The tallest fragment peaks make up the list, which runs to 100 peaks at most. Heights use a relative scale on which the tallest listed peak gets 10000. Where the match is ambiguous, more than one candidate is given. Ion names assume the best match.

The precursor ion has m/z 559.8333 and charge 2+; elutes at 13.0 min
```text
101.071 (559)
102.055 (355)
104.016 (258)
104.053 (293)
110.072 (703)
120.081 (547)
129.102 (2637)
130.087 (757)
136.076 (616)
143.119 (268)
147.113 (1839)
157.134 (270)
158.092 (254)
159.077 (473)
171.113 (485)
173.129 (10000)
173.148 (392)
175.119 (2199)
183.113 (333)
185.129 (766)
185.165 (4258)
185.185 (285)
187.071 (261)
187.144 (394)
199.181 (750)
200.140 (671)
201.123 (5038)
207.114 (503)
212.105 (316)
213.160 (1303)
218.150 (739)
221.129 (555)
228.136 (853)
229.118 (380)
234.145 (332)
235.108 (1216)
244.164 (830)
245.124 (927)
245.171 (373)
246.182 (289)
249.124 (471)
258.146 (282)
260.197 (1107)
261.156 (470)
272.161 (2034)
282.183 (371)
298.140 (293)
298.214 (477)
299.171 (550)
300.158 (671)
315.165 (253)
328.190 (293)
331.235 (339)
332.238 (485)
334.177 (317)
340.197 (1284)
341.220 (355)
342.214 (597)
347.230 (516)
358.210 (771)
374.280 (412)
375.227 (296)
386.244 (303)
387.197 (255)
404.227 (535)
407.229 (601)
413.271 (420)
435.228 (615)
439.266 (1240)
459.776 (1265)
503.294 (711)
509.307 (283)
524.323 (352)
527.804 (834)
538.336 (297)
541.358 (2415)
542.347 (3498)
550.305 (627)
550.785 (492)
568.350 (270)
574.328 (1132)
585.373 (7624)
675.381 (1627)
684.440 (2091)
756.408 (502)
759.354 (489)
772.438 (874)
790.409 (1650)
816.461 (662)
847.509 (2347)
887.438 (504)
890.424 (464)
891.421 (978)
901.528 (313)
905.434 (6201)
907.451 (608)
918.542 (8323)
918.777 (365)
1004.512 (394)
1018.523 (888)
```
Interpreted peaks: 147.113 y1 +K, 246.182 y2 +V, 374.280 y3 +K, 585.373 y5 +PN, 684.440 y6 +V, 847.509 y7 +Y, 918.542 y8 +A, 459.776 y8++, 509.307 y9++ +V, 201.123 b2 +TV, 272.161 b3 +A, 435.228 b4 +Y, 129.102 y1-H2O, 130.087 y1-NH3, 568.350 y5-NH3, 901.528 y8-NH3, 183.113 b2-H2O, 173.129 a2, 244.164 a3, 407.229 a4, 143.119 internal-VA-CO, 171.113 internal-VA, 207.114 internal-AY-CO, 212.105 internal-PN, 235.108 internal-AY, 334.177 internal-VAY, 340.197 internal-PNK, 342.214 internal-NKV, 439.266 internal-VPNK, 136.076 Imm-Y
Match: TVAYVPNKVK
Assignment confidence: high
PTMs: none | Intensity explained: 50% | Bond coverage: 8 of 9 | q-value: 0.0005 | From protein: Adenosylhomocysteinase (ahcY, F0RE81) | Species: Cellulophaga lytica | Neutral mass: 1117.652 Da

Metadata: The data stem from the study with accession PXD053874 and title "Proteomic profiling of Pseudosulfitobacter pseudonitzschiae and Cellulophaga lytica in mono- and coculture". Species in the dataset: Cellulophaga lytica and Pseudosulfitobacter pseudonitzschiae. Experimental condition: material: cells from agar colonies; medium: RMAR agar (1.2% agar). Protease used: trypsin. Tandem mass spectra were obtained on Orbitrap Exploris 480 by means of HCD fragmentation.